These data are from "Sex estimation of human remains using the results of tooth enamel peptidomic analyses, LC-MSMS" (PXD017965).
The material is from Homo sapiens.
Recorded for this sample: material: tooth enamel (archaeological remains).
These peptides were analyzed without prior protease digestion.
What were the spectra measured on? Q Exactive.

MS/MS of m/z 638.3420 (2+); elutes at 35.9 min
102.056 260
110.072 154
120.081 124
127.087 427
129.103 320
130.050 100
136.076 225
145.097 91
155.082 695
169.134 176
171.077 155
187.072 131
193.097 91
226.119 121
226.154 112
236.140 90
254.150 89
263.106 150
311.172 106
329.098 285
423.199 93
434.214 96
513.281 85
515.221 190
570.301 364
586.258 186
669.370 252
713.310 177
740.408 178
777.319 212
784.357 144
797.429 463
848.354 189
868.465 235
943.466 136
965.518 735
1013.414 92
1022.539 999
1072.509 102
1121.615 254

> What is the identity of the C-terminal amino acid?
Serine (S).

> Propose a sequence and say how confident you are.
GPVGPAGAVGPRGPS (confidence 0.99)

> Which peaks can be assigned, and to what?
y5 513.281
y6 570.301
y7 669.370
y8 740.408
y9 797.429
y10 868.465
y11 965.518
y12 1022.539
y13 1121.615
b2 155.082
b3 254.150
b4 311.172
b3-H2O 236.140
a2 127.087
a3 226.154
internal-GPA 226.119

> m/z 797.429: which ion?
The ion y9 accounts for m/z 797.429: the last 9 residues (GAVGPRGPS), charge 1+.

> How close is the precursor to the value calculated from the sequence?
Using the theoretical m/z of 638.3438, one obtains an error of -2.9 ppm.

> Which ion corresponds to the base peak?
m/z 1022.539, ion y12, the last 12 residues (GPAGAVGPRGPS), charge 1+.